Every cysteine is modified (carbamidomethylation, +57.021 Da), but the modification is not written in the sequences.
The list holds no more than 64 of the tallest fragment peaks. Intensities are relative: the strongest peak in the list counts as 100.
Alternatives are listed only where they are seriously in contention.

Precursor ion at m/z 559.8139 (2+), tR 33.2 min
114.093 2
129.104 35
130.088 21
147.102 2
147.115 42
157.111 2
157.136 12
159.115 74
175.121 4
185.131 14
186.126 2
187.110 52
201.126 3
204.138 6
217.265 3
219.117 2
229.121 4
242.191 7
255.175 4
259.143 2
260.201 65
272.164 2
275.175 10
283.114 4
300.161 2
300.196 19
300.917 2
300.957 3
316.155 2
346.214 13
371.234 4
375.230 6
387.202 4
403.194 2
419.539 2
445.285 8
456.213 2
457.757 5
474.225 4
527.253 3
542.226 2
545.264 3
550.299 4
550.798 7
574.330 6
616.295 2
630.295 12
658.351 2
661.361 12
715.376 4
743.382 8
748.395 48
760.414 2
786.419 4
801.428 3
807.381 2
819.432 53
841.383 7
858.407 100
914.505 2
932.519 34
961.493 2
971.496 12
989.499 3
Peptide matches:
  SVIASSEVAAGK (confident)
PTMs: none | Calculated mass: 1117.5979 Da | Cleavages seen: 10 of 11 | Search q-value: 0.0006 | Measured neutral mass: 1117.613 Da | Order not shown by the fragments: S1-V2
Fragment matches: 129.104 = y1-H2O; 130.088 = y1-NH3; 147.115 = y1; 157.136 = int. IA-CO; 159.115 = a2; 185.131 = int. IA; 186.126 = y2-H2O; 187.110 = b2; 201.126 = int. EV-CO; 204.138 = y2; 229.121 = int. EV; 272.164 = int. IAS; 275.175 = y3; 300.161 = int. EVA; 300.196 = b3; 316.155 = int. SEV; 346.214 = y4; 371.234 = b4; 445.285 = y5; 457.757 = y10-H2O^2; 574.330 = y6; 661.361 = y7; 748.395 = y8; 801.428 = y9-H2O; 819.432 = y9; 914.505 = y10-H2O; 932.519 = y10

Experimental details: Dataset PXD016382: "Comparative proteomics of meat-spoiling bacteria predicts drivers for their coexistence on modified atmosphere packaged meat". Experimental condition: material: bacterial cells; medium: meat simulation medium; time: exponential growth phase. Proteins were subjected to digestion with trypsin. MS/MS on Q Exactive HF-X, fragmentation by HCD.